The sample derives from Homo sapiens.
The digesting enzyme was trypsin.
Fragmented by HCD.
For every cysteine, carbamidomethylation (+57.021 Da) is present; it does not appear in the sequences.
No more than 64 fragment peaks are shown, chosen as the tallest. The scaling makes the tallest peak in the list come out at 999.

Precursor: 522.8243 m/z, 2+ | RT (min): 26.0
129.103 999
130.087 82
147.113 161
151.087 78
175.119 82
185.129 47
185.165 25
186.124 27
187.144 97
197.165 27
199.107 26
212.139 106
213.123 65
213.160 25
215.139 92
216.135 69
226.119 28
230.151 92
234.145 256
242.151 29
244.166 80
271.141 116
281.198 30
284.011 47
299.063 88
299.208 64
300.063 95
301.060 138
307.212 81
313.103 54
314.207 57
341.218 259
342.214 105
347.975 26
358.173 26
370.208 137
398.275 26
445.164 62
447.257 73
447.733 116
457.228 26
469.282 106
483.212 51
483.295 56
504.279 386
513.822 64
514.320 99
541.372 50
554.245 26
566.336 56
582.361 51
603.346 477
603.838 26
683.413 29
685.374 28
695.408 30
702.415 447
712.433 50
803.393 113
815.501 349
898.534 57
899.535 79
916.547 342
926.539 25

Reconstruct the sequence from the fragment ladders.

Neutral precursor mass: 1043.634 Da, from m/z 522.8243 at charge 2+.

We read the y series from the C-terminus, starting from water plus a proton (19.018):
y1 147.113: +128.095 = K
y2 234.145: +87.032 = S
y4 447.257: +213.112 = tentatively G + R, or N + V, order unknown
y5 504.279: +57.022 = G
y6 603.346: +99.067 = V
y7 702.415: +99.069 = V
y8 815.501: +113.086 = L/I
y9 916.547: +101.046 = T
Whole peptide (MH+) minus the last y ion: 128.09 = K

b series (read from the N-terminus; start 1.007, a proton):
b2 230.151: +229.144 = tentatively K + T, order unknown
b ion 541.372: +311.221 = an unresolved gap
b ion 712.433: +171.061 = tentatively G + N, order unknown
b ion 898.534: +186.101 = tentatively S + V, order unknown
Delta (MH+ - H2O - last b): 128.10 = K

Given the precursor mass, the b ion at 712.433 and the y ion at 447.257 break bonds that are 114.04 apart: N
Given the precursor mass, the b ion at 712.433 and the y ion at 234.145 break bonds that are 99.07 apart: V

Match: KTIVVGNVSK, calculated mass 1043.634 Da. Telling L from I takes more than these masses.

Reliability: very high
Peak labels:
129.103 y1-H2O
130.087 y1-NH3
147.113 y1
185.165 internal IV-CO
187.144 internal TI-CO
212.139 b2-H2O
213.123 b2-NH3
213.160 internal IV
215.139 internal TI
216.135 y2-H2O
230.151 b2
234.145 y2
271.141 internal VGN
314.207 internal TIV
358.173 internal GNVS
370.208 internal VVGN
447.257 y4
504.279 y5
513.822 precursor-H2O++
541.372 b5
603.346 y6
695.408 b7-NH3
702.415 y7
712.433 b7
815.501 y8
898.534 b9
916.547 y9